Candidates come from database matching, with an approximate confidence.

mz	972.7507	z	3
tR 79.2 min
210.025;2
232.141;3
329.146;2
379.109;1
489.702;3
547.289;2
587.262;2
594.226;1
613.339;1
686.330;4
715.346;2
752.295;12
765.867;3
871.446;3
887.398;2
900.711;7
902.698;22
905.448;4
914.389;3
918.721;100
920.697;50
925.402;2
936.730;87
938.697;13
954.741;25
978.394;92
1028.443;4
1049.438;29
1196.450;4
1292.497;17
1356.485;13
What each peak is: {"232.141": "y2+", "594.226": "y5+", "752.295": "y7+", "978.394": "y9+", "489.702": "y9++", "1049.438": "y10+", "1196.450": "y11+", "1356.485": "y12+", "329.146": "b3+", "1292.497": "y12-CH4SO+", "925.402": "b17-H2O++", "379.109": "C(+57.02)M(+15.99)A internal", "547.289": "PTYGK internal", "587.262": "PGGFPM internal"}
Best hit: VNDPTYGKPGGFPMVC(+57.02)M(+15.99)APEGTC(+57.02)SDGR (confidence 0.85)
PTMs: carbamidomethylation on C16, oxidation on M17 and carbamidomethylation on C23 | Formula: C121H186N34O42S4 | Bonds covered: 8 of 26 | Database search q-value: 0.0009 | Protein: Phospholipid/glycerol acyltransferase domain-containing protein (CHLRE_05g248150v5, A0A2K3DS05)

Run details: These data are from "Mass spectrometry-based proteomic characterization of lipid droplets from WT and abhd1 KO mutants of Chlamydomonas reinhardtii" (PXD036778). This sample is of Chlamydomonas reinhardtii origin. The sample: material: isolated lipid droplets; treatment: nitrogen starvation; genotype: abhd1-1 knockout. The proteins had been digested by trypsin. MS/MS acquired on Q Exactive HF.